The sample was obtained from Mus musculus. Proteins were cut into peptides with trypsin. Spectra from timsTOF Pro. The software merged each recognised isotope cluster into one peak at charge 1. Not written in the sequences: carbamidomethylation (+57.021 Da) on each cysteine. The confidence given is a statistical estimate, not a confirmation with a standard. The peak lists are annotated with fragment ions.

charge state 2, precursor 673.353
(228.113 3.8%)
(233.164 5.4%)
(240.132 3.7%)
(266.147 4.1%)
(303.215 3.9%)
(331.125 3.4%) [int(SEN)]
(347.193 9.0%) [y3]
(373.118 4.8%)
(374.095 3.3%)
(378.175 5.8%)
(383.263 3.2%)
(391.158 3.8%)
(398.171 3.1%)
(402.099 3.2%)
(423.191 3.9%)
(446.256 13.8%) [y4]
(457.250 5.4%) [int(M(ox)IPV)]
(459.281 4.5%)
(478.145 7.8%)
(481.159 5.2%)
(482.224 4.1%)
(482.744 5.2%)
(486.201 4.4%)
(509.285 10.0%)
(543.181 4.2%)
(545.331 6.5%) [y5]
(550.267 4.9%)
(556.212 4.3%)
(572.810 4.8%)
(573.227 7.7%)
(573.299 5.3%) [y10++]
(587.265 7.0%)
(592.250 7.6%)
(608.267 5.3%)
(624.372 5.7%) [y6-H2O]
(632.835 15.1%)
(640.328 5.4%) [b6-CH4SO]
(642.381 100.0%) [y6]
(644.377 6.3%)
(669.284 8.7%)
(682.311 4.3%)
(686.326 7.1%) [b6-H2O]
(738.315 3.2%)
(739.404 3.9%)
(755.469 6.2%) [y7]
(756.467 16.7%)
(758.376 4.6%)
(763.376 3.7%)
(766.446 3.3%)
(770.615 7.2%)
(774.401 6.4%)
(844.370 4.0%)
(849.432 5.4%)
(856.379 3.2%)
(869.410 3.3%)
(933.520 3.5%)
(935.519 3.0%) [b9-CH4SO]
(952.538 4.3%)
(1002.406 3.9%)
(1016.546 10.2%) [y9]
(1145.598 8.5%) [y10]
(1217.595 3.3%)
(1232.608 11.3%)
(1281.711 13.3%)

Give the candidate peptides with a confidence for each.
ISENM(ox)IPVVAEK
How sure: very strong

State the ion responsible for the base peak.
The peak at m/z 642.381 is y6: the last 6 residues (PVVAEK), charge 1+.

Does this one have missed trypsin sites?
No missed cleavages.